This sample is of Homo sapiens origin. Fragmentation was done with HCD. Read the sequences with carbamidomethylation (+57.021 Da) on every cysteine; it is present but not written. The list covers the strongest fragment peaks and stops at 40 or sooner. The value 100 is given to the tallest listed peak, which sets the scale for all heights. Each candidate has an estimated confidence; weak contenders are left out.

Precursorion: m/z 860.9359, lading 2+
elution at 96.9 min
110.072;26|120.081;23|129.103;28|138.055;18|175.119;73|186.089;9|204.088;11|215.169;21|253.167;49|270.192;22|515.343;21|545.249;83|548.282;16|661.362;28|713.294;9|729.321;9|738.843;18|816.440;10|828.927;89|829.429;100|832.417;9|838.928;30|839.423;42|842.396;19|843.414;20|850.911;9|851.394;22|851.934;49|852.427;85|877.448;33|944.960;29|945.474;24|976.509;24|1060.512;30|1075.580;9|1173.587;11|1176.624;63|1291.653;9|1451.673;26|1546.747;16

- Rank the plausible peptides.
  LRCDTVVSEISTGQR (99%)

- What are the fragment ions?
  175.119: y1; 186.089: int GQ; 253.167: b2-17; 270.192: b2; 545.249: b4; 548.282: y5; 661.362: y6; 851.934: prec-18(2+); 852.427: prec-17(2+); 877.448: y8; 976.509: y9; 1060.512: b9; 1075.580: y10; 1173.587: b10; 1176.624: y11; 1291.653: y12; 1451.673: y13; 1546.747: b14

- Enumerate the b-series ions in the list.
  b2, b4, b9, b10 and b14.